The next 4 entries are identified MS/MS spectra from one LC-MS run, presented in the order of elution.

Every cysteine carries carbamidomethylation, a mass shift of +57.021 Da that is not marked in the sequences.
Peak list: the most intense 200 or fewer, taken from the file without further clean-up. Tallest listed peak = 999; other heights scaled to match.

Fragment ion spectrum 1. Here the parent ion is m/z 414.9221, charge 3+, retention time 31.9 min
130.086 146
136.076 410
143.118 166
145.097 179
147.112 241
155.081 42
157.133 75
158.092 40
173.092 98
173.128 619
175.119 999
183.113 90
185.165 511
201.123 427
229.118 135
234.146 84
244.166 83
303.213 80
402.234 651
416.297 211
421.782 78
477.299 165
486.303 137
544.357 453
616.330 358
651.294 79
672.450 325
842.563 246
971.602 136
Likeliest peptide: ATVEGLKQLKR
Conf.: firm, 99%
Competing matches: none
Mods: none | Molecular formula: C54H99N17O16 | Theoretical neutral mass: 1241.7456 Da
Identified fragments:
mz,ion
145.097,a2
155.081,b2-18
158.092,y1-17
173.092,b2
173.128,int. TV-28
175.119,y1
183.113,int. TV-18
201.123,int. TV
229.118,int. VE
244.166,a3
303.213,y2
421.782,y7^2
477.299,y8-18^2
486.303,y8^2
544.357,y4
672.450,y5
842.563,y7
971.602,y8

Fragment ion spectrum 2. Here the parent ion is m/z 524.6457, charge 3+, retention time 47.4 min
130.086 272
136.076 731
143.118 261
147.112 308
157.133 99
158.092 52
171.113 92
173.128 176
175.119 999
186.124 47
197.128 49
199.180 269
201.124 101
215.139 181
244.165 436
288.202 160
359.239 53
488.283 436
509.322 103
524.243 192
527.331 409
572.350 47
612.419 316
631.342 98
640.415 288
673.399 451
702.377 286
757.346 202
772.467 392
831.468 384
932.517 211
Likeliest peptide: RLGLSLTGTGKELAR
Conf.: firm, 99%
Competing matches: none
Mods: none | Molecular formula: C67H122N22O21 | Theoretical neutral mass: 1570.9155 Da
Identified fragments:
mz,ion
143.118,int. LG-28
158.092,y1-17
171.113,int. LG
173.128,int. LS-28
175.119,y1
186.124,int. GK
197.128,int. LT-18
201.124,int. LS
215.139,int. LT
359.239,y3
488.283,y4
509.322,b5-18
527.331,b5
612.419,a6
640.415,b6
673.399,y6
831.468,y8
932.517,y9

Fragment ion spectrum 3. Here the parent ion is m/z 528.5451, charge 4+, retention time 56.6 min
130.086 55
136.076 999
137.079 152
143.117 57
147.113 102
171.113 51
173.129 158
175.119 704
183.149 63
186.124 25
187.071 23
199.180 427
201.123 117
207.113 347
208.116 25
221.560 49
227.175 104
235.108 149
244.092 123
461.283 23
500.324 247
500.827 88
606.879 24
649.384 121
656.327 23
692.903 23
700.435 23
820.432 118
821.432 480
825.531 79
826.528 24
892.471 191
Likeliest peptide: LLDEGQAGDNVGVLLRGTKR
Conf.: good, 90%
Competing matches: none
Mods: none | Molecular formula: C89H155N29O30 | Theoretical neutral mass: 2110.1495 Da
Identified fragments:
mz,ion
175.119,y1
199.180,a2
227.175,b2
244.092,int. AGD
461.283,y4
500.324,y9^2
500.827,y9^2 M+1
606.879,y11^2
656.327,b6
692.903,y13^2

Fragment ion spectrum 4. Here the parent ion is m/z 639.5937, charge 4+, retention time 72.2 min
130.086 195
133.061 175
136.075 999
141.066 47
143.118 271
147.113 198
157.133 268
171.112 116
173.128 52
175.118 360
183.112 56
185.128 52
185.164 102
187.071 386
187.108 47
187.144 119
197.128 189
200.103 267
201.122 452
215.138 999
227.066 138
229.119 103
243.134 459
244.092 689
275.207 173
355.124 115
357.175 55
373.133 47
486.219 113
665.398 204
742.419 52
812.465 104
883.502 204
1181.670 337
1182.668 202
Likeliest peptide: IEDQLGEVAQYKGLQAFYNLKK
Conf.: good, 90%
Competing matches: none
Mods: none | Molecular formula: C117H183N29O35 | Theoretical neutral mass: 2554.3431 Da
Identified fragments:
mz,ion
130.086,y1-17
136.075,imm Y
143.118,int. LG-28
147.113,y1
171.112,int. LG
187.071,int. GE
200.103,int. AQ
201.122,int. EV-28
215.138,a2
229.119,int. EV
243.134,b2
244.092,int. DQ
275.207,y2
355.124,int. EDQ-18
357.175,int. DQL
373.133,int. EDQ
486.219,b4
665.398,y5
812.465,y6
883.502,y7
1181.670,y10
1182.668,y10 M+1

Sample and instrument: enzyme=trypsin. MS instrument: Q Exactive.